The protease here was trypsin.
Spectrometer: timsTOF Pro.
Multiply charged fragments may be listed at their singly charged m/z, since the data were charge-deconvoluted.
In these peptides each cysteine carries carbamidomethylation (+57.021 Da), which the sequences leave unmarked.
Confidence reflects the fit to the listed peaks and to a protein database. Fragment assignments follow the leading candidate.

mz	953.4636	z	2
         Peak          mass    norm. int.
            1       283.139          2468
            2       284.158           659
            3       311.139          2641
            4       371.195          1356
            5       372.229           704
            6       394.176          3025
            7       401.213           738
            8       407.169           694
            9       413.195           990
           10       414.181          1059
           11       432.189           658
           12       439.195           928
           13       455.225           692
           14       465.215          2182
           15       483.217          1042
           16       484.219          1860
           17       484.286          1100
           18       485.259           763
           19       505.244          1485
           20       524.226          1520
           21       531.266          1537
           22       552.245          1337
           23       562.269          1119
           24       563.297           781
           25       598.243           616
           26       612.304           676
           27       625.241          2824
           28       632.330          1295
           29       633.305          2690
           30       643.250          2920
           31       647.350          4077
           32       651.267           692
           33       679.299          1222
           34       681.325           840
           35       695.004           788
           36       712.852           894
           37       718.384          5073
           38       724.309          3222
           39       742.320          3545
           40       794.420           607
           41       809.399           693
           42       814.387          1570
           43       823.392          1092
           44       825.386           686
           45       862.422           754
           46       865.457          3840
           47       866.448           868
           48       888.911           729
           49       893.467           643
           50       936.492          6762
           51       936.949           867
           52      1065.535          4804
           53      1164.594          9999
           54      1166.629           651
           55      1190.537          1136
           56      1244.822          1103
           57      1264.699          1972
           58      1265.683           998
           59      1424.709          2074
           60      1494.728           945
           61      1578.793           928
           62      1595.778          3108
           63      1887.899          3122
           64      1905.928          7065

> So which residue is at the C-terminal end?
That is lysine (K).

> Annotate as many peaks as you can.
  1164.594 y10
  936.492 y8
  718.384 y6
  1065.535 y9
  647.350 y5
  865.457 y7
  742.320 b6
  724.309 b6-18
  1595.778 y14
  394.176 b3-18
  643.250 b5
  625.241 b5-18
  311.139 b2
  283.139 a2
  465.215 b4-18
  371.195 y3
  632.330 y11^2
  484.286 y4
  823.392 b7-18
  483.217 b4
  1494.728 y13
  455.225 a4
  432.189 int(TACV)

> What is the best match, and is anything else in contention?
FYTACVVEAFAYLHSK
P(correct): 0.99
Other candidates: n/a

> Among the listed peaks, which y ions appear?
y3, y4, y5, y6, y7, y8, y9, y10, y11, y13 and y14.